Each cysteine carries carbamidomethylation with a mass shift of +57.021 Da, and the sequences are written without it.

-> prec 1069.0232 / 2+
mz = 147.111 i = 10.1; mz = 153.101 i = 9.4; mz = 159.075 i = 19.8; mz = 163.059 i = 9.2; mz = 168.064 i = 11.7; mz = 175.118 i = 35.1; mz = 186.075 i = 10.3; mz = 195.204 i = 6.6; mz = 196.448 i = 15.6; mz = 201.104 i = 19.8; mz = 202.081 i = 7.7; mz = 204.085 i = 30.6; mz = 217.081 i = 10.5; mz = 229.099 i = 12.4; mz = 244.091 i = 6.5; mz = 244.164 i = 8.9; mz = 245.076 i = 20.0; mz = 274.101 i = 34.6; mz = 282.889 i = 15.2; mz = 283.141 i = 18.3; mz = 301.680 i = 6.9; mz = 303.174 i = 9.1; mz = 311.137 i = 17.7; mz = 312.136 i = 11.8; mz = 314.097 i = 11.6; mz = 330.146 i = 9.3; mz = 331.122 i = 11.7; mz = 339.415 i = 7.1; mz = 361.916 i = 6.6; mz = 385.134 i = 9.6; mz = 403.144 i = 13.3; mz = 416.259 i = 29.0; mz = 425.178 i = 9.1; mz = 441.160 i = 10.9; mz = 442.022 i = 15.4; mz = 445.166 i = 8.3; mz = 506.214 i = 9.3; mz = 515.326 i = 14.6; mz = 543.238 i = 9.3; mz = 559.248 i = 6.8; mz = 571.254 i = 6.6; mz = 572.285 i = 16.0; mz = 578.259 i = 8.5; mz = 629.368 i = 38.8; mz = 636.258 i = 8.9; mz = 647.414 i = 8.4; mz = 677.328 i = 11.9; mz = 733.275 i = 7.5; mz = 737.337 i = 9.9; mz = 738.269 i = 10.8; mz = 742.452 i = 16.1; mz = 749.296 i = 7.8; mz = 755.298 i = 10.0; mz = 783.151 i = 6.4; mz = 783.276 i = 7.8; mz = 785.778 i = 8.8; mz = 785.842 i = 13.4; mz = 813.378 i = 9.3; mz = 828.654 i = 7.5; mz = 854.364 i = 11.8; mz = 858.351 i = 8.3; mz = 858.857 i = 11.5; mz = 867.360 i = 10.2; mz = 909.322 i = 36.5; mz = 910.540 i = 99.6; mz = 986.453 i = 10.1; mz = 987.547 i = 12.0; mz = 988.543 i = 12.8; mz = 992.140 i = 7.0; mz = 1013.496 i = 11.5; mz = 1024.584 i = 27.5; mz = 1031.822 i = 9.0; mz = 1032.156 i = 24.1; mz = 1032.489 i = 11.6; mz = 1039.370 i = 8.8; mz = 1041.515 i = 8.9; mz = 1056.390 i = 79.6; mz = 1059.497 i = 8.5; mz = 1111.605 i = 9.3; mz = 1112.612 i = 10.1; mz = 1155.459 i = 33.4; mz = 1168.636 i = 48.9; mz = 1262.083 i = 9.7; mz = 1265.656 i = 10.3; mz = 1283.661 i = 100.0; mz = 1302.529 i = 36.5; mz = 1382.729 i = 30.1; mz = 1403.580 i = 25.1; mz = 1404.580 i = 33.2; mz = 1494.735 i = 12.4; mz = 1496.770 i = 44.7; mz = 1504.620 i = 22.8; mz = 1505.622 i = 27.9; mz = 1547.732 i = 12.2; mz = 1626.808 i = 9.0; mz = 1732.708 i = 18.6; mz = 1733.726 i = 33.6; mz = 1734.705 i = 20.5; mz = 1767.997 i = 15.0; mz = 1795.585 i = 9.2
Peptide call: YFNSENVDGSNPALNVLQR (confidence 99%)
Theoretical neutral mass: 2136.0236 Da
Precursor error: +3.9 ppm
Intensity explained: 36%
Cleavages seen: 15 of 18
Species: Sparus aurata
Neutral mass: 2136.032 Da
Order not fixed by the main ion series: Y1-F2, S4-E5, P12-A13
Fragment ions:
m/z 1283.661: y12
m/z 910.540: y8
m/z 1168.636: y11
m/z 1496.770: y14
m/z 629.368: y5
m/z 175.118: y1
m/z 1382.729: y13
m/z 416.259: y3
m/z 1024.584: y9
m/z 283.141: a2
m/z 311.137: b2
m/z 742.452: y6
m/z 515.326: y4
m/z 854.364: b7
m/z 331.122: NSE internal
m/z 738.269: b6-NH3
m/z 1265.656: y12-H2O
m/z 1112.612: y10 M+1
m/z 755.298: b6
m/z 1111.605: y10
m/z 425.178: b3
m/z 303.174: y2
m/z 445.166: NSEN internal

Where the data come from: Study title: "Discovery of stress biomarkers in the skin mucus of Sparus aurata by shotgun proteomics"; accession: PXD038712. The sample was taken from Sparus aurata. Sample details: material: skin mucus; treatment: repeated net-handling. The protein sample was treated with trypsin for digestion. Acquisition instrument: Q Exactive.